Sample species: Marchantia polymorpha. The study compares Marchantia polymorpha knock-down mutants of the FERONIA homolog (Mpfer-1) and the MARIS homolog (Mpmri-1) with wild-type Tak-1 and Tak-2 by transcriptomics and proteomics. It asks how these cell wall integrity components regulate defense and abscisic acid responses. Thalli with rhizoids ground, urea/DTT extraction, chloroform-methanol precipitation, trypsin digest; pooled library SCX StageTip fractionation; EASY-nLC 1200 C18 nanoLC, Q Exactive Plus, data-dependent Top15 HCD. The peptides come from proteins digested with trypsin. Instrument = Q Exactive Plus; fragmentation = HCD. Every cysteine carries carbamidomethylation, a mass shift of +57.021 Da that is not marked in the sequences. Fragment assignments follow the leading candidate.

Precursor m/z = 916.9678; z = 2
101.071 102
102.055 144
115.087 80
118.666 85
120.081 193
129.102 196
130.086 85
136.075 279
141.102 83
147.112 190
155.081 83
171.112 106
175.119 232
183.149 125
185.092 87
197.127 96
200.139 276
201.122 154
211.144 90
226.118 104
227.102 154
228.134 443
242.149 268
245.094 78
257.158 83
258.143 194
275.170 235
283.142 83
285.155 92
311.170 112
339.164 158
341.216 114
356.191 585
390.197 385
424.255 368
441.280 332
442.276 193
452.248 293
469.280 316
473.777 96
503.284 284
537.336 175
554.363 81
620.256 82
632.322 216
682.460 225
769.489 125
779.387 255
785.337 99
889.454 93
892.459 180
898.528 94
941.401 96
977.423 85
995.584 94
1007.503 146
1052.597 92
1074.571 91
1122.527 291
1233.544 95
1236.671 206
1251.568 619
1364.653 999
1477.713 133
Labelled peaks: 147.112: y1 +K, 275.170: y2 +Q, 390.197: y3 +D, 503.284: y4 +I, 632.322: y5 +E, 779.387: y6 +F, 1007.503: y8 +DI, 1122.527: y9 +D, 1251.568: y10 +E, 1364.653: y11 +L, 242.149: b3 +AGL, 356.191: b4 +N, 469.280: b5 +I, 129.102: y1-H2O, 130.086: y1-NH3, 257.158: y2-H2O, 258.143: y2-NH3, 339.164: b4-NH3, 452.248: b5-NH3, 101.071: a2, 441.280: a5, 171.112: internal GL, 200.139: internal LN-CO, 228.134: internal LN, 285.155: internal GLN, 341.216: internal LNI, 102.055: imm. E, 120.081: imm. F
Top candidate: AGLNILEDDIFEIDQK - very high, 99%
Modified residues: none
Molecular formula: C81H129N19O29
Calculated monoisotopic mass: 1831.9204 Da
Error: +0.4 ppm
Share of listed intensity explained: 62%
Cleavages seen: 12 of 15
Measured neutral mass: 1831.921 Da
Order not shown by the fragments: A1-L3, D9-I10